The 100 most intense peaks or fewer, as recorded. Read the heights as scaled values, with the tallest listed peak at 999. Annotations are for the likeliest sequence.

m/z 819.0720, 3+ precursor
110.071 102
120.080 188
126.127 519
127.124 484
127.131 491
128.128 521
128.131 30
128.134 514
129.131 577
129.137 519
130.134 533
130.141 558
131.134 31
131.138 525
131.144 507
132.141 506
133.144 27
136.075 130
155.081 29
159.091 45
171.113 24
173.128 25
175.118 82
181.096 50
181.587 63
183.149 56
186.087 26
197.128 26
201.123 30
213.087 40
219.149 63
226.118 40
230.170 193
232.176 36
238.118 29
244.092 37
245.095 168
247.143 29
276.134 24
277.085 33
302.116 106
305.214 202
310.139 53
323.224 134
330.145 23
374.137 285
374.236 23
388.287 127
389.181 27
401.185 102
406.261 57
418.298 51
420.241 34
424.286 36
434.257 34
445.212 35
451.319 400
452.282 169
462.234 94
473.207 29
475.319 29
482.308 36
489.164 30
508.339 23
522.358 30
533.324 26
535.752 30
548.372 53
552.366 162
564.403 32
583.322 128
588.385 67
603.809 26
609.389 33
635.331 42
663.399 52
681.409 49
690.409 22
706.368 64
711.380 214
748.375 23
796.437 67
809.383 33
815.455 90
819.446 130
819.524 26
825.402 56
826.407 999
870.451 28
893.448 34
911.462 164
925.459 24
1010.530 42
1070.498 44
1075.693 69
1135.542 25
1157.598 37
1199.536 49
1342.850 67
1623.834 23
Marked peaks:
120.080  immonium F
126.127  tag reporter
127.124  tag reporter
127.131  tag reporter
128.128  tag reporter
128.131  tag reporter
128.134  tag reporter
129.131  tag reporter
129.137  tag reporter
130.134  tag reporter
130.141  tag reporter
131.134  tag reporter
131.138  tag reporter
131.144  tag reporter
132.141  tag reporter
133.144  tag reporter
213.087  internal-DP
219.149  internal-VF-CO
244.092  internal-QD
245.095  internal-PM(+15.99)
247.143  internal-VF
277.085  internal-M(+15.99)E
305.214  whole tag
374.137  internal-PM(+15.99)E
424.286  a1
451.319  y1
452.282  b1
473.207  internal-PM(+15.99)EV
489.164  internal-DPM(+15.99)E
552.366  y2
583.322  b2
663.399  y3-H2O
681.409  y3
711.380  b3
796.437  y4
809.383  b4-NH3
826.407  b4
893.448  y5-H2O
911.462  y5
1010.530  y6
1070.498  b6
1135.542  b7-CH4SO
1157.598  y7
1199.536  b7
Assignment: (+304.21)-FMQDPM(+15.99)EVFVDDETK(+304.21), probability 0.99
Mods: a TMTpro tag on the N-terminus, oxidation on M6 and a TMTpro tag on K15
Formula: C96[13C]14H169N19[15N]4O35S2
Precursor mass error: -0.1 ppm
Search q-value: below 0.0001
Source protein: ATP-dependent RNA helicase DDX39A (Ddx39a, Q8VDW0)
Protein positions: 241-255
Protein's organism: Mus musculus
Residues whose order the peaks leave open: P5-M6

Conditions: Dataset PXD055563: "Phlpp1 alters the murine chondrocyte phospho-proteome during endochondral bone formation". This sample is of Mus musculus origin. Sample details: material: chondrocytes; extract: total protein (unenriched); fraction: 09. Protease for the digest: trypsin. The experiment used Orbitrap Fusion Lumos as its mass spectrometer.